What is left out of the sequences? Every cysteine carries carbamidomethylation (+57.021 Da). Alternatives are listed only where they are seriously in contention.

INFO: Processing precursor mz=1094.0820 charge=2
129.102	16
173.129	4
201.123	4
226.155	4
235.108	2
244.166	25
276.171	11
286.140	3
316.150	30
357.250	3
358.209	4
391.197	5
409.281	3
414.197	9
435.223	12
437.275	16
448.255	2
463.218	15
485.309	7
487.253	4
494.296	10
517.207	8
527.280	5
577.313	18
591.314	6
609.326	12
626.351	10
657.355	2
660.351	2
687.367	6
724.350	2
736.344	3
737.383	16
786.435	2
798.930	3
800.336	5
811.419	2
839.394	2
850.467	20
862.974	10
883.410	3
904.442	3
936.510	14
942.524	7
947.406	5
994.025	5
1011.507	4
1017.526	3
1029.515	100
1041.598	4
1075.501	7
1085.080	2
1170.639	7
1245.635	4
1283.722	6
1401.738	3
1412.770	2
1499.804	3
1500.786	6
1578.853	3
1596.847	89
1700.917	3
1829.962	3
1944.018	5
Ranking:
1. SIDFKPSEIEVGVVTVENPK	0.99
PTMs: none; Calculated monoisotopic mass: 2186.1471 Da; Precursor mass error: +1.1 ppm; Matched intensity: 57%; Bond coverage: 15 of 19; From protein: Proteasome subunit alpha type-6 (PSMA6, P60900); Organism: Homo sapiens; Order not shown by the fragments: S1-I2, G12-V13, T15-V16, P19-K20
Fragment ions: 244.166 y2 +PK, 358.209 y3 +N, 487.253 y4 +E, 687.367 y6 +TV, 786.435 y7 +V, 942.524 y9 +GV, 1041.598 y10 +V, 1170.639 y11 +E, 1283.722 y12 +I, 1412.770 y13 +E, 1499.804 y14 +S, 1596.847 y15 +P, 798.930 y15(2+), 862.974 y16(2+) +K, 936.510 y17(2+) +F, 994.025 y18(2+) +D, 201.123 b2 +SI, 316.150 b3 +D, 463.218 b4 +F, 591.314 b5 +K, 904.442 b8 +PSE, 1017.526 b9 +I, 1245.635 b11 +EV, 1401.738 b13 +GV, 1500.786 b14 +V, 1700.917 b16 +TV, 1829.962 b17 +E, 129.102 y1-H2O, 226.155 y2-H2O, 577.313 y11-NH3(2+), 1578.853 y15-H2O, 173.129 a2, 435.223 a4, 1085.080 precursor-H2O(2+), 276.171 internal FK, 286.140 internal EVG, 391.197 internal DFK

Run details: Sample: Homo sapiens. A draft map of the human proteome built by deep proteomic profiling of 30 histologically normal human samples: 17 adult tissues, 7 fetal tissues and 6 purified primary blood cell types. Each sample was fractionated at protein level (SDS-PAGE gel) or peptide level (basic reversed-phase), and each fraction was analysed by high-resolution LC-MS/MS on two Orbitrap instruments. Recorded for this sample: clinical group: histologically normal; time: fetal; material: liver; extract: basic reversed-phase peptide fractionation; method: basic reversed-phase fractionation, LTQ Orbitrap Elite; fraction: 13. The method of fragmentation was HCD.